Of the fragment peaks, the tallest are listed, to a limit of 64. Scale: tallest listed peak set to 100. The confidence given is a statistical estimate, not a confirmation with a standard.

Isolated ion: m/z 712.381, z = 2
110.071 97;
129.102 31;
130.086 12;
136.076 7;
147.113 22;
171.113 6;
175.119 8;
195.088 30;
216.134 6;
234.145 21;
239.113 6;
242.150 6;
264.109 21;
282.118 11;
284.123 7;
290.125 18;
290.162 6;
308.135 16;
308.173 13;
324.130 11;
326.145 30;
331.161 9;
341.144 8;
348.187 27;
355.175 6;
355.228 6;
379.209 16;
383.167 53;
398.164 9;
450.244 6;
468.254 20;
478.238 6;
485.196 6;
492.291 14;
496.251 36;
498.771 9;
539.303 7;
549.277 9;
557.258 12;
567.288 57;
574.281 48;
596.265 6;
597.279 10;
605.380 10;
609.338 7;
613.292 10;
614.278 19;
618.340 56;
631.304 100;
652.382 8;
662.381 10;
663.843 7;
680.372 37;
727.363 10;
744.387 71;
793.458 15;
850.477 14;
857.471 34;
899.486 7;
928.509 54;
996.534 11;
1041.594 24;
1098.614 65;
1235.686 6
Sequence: STHGLAILGPENSK
ID confidence: 99%
PTMs: none; Calculated mass: 1422.7467 Da; Explained intensity: 84%; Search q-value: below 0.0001; Organism: Mus musculus; Neutral mass: 1422.747 Da
Fragment assignments:
110.071	immonium H
129.102	y1-H2O
130.086	y1-NH3
147.113	y1
171.113	int. GL
195.088	int. HG
216.134	y2-H2O
234.145	y2
239.113	int. TH
242.150	int. GLA
284.123	int. GPE
308.135	b3-H2O
308.173	int. HGL
326.145	b3
331.161	y3-NH3
341.144	int. PEN
348.187	y3
379.209	int. HGLA
383.167	b4
398.164	int. GPEN
468.254	a5
478.238	b5-H2O
496.251	b5
549.277	b6-H2O
557.258	y5-NH3
567.288	b6
574.281	y5
609.338	y12-H2O(2+)
613.292	y6-H2O
614.278	y6-NH3
618.340	y12(2+)
631.304	y6
680.372	b7
727.363	y7-NH3
744.387	y7
793.458	b8
850.477	b9
857.471	y8
928.509	y9
1041.594	y10
1098.614	y11

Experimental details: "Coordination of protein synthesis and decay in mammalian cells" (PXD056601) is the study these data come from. The origin of the sample is Mus musculus. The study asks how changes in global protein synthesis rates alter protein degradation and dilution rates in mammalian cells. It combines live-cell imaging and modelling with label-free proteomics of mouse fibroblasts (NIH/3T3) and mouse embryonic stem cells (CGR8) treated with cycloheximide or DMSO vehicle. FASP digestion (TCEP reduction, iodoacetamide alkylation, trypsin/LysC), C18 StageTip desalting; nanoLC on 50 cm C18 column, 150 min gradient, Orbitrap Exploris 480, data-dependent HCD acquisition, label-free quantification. Cleavage enzyme: trypsin. Fragmentation was carried out by HCD, with Orbitrap Exploris 480 as the instrument.